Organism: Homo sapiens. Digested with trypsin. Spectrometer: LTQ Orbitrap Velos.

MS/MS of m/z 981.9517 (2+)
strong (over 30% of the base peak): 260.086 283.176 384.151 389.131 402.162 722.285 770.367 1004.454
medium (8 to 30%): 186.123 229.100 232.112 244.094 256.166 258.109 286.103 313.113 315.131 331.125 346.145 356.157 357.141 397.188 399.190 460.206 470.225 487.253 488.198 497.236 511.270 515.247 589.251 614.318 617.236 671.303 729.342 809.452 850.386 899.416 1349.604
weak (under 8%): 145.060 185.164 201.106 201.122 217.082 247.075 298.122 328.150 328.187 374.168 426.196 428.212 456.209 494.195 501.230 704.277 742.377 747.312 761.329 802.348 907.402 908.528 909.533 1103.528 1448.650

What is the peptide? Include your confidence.
SGDAAIVDMVPGKPMC(cam)VES 99%

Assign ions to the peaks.
1004.454 -> y9, 283.176 -> int(PGK), 402.162 -> b5, 722.285 -> y6, 389.131 -> int(PMC(cam)), 384.151 -> b5-H2O, 260.086 -> b3, 331.125 -> b4, 515.247 -> b6, 488.198 -> int(PMC(cam)V), 671.303 -> int(PGKPMC(cam)), 511.270 -> int(PGKPM), 313.113 -> b4-H2O, 186.123 -> int(GK), 346.145 -> int(VDM), 850.386 -> y7, 614.318 -> b7, 256.166 -> int(AAI), 729.342 -> b8, 229.100 -> int(PM), 258.109 -> int(DAA), 497.236 -> b6-H2O, 315.131 -> int(GDAA), 1349.604 -> y12, 487.253 -> a6, 244.094 -> int(GDA), 1103.528 -> y10, 328.187 -> int(IVD), 374.168 -> a5, 217.082 -> y2-H2O, 247.075 -> int(DM), 704.277 -> y6-H2O, 494.195 -> y4, 907.402 -> y8, 145.060 -> b2, 201.106 -> int(PM-CO), 1448.650 -> y13

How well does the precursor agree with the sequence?
Theoretical m/z 981.9521; mass error -0.4 ppm.

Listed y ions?
y4, y6, y7, y8, y9, y10, y12 and y13.

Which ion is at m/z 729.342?
m/z 729.342 is b8: the first 8 residues (SGDAAIVD), charge 1+.

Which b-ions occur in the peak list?
b2, b3, b4, b5, b6, b7 and b8.